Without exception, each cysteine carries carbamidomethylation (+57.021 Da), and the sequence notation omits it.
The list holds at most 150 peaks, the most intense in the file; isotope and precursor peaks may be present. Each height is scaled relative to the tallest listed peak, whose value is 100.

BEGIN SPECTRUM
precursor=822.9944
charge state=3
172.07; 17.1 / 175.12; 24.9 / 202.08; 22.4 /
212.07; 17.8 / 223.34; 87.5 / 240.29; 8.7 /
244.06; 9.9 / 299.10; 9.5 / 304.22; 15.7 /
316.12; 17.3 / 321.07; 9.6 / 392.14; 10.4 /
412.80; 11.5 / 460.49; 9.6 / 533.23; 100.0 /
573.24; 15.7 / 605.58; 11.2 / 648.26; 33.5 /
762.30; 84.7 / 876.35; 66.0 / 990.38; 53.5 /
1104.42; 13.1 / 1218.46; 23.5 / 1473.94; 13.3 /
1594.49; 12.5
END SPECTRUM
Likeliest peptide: GNSSNSSVSNNSNNNNNNDGGDER
Certainty: 90%
Other candidates: -
Formula: C88H139N37O47; Error: -0.4 ppm; Matched intensity: 65%; Bond coverage: 9 of 23; From protein: Chromatin-remodeling complex subunit IES6 (IES6, P32617); Protein's organism: Saccharomyces cerevisiae; Stretches of unproven order: G1-N2, S3-N13, G20-E23
Assigned peaks:
172.07: b_2
175.12: y_1
202.08: int NS
316.12: y_6-NH3^2
533.23: y_5
648.26: y_6
762.30: y_7
876.35: y_8
990.38: y_9
1104.42: y_10
1218.46: y_11

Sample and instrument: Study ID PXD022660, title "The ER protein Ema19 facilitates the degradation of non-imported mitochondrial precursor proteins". The study's record names Chlamydomonas reinhardtii and Saccharomyces cerevisiae. Sample details: material: cell lysate; medium: full medium with 2% glucose; extract: GFP-Trap co-immunoprecipitation, on-bead tryptic digest. Peptides were generated by digestion with trypsin. These spectra were measured on Q Exactive HF. The peak lists were processed by MaxQuant, which moves fragments of known charge to their 1+ m/z.